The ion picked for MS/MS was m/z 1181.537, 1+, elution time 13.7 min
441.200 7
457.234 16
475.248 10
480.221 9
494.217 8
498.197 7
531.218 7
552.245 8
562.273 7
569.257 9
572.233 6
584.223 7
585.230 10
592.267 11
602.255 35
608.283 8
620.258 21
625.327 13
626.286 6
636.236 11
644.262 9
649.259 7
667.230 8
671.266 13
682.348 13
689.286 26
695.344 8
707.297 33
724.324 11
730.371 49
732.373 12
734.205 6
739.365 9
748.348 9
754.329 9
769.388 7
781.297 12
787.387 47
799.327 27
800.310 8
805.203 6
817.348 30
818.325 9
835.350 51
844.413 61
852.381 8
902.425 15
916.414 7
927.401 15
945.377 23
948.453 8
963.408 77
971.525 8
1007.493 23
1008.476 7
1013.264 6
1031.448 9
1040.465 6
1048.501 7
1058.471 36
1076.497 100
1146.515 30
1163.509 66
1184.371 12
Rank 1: SSYGGPASQQLS (prob. 0.99)
PTMs: none
Intensity explained: 62%
Bond coverage: 8 of 11
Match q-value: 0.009
Residues the ladder does not order: S1-Y3, P6-A7
Peak assignments: 1076.497 [b11]; 963.408 [b10]; 1163.509 [precursor-18]; 844.413 [y9]; 835.350 [b9]; 730.371 [y7]; 787.387 [y8]; 1058.471 [b11-18]; 602.255 [b7-18]; 707.297 [b8]; 817.348 [b9-18]; 689.286 [b8-18]; 620.258 [b7]; 457.234 [y4-18]; 625.327 [internal PASQQL]; 592.267 [a7]; 475.248 [y4]; 818.325 [b9-17]; 562.273 [y5]; 769.388 [y8-18]; 1048.501 [a11]; 531.218 [b6-18]

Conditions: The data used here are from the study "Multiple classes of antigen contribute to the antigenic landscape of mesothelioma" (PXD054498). Origin (species): Homo sapiens. Sample details: material: pleural effusion cells; clinical group: epithelioid malignant pleural mesothelioma; extract: HLA class I peptides (W6/32 immunoprecipitation). Undigested sample; no protease applied. MS used: Bruker Daltonics timsTOF series.